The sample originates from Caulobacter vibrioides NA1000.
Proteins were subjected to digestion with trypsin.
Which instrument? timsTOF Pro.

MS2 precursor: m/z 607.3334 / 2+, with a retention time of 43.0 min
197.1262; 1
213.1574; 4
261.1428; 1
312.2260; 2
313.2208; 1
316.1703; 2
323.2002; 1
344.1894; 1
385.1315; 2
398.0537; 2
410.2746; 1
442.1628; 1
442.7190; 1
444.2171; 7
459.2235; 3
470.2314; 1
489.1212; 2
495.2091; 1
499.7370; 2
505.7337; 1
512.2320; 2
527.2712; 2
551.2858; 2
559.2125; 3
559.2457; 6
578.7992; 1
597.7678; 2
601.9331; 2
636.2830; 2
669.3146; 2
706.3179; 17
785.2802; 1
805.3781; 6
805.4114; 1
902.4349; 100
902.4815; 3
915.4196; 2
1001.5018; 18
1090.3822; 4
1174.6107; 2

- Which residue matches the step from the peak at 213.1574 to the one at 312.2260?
  The peaks are 99.0686 apart, matching valine (V) with residue mass 99.0684.

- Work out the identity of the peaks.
  y8 = 902.4349, y9 = 1001.5018, y6 = 706.3179, y4 = 444.2171, y5 = 559.2457, y7 = 805.3781, b2 = 213.1574, internal PVFD = 459.2235, b3 = 312.2260, internal DPDG = 385.1315, y8-H2O²⁺ = 442.7190, internal VP = 197.1262

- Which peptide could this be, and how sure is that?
  IVVPVFDPDGR
Assignment confidence: 0.99

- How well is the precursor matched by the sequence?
  Expected m/z 607.3324; deviation +1.6 ppm.

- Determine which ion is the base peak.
  At m/z 902.4349: y8, corresponding to the last 8 residues (PVFDPDGR), charge 1+.

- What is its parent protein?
  GAF domain-containing protein (CCNA_02362, A0A0H3CA94), residues 122 to 132.

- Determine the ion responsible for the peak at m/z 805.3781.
  The ion at m/z 805.3781 is y7, corresponding to the last 7 residues (VFDPDGR), charge 1+.